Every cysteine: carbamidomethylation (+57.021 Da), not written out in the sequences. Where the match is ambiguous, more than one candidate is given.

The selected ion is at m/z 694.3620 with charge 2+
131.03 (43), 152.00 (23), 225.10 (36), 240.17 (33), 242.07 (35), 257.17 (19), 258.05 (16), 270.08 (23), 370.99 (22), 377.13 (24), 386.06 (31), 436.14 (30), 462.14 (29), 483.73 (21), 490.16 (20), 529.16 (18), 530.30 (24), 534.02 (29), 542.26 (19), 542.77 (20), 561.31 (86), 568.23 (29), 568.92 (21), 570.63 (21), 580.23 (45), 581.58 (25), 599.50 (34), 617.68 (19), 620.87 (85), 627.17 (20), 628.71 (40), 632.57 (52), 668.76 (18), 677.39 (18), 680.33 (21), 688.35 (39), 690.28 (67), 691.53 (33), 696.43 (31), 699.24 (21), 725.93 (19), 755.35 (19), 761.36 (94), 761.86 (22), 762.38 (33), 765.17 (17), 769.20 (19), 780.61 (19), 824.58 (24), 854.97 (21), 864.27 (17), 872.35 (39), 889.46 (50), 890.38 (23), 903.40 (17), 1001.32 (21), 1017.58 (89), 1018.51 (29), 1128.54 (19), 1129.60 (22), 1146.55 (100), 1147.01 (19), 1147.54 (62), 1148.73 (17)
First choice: LQEQQAEVSSIR
Est. probability: 0.99
Mods: none | Formula: C57H98N18O22 | Error: -0.6 ppm | Matched intensity: 35% | From protein: Peptide chain release factor 1 (prfA, Q110D7) | Protein positions: 287-298 | Species: Trichodesmium erythraeum | Order not shown by the fragments: L1-Q2, S9-R12
Labelled peaks: 225.10 -> b2-NH3; 242.07 -> b2; 270.08 -> y2-H2O; 462.14 -> y4; 561.31 -> y5; 627.17 -> b5; 680.33 -> b6-H2O; 690.28 -> y6; 761.36 -> y7; 889.46 -> y8; 890.38 -> y8 M+1; 1017.58 -> y9; 1018.51 -> y9 M+1; 1128.54 -> y10-H2O; 1146.55 -> y10

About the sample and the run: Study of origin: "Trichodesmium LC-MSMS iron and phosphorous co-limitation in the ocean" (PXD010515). Organism: Trichodesmium erythraeum IMS101. Sample conditions: strain: IMS101. enzyme=trypsin. Spectrometer: Orbitrap Fusion. MS2 resolution: low (0.5 m/z tolerance).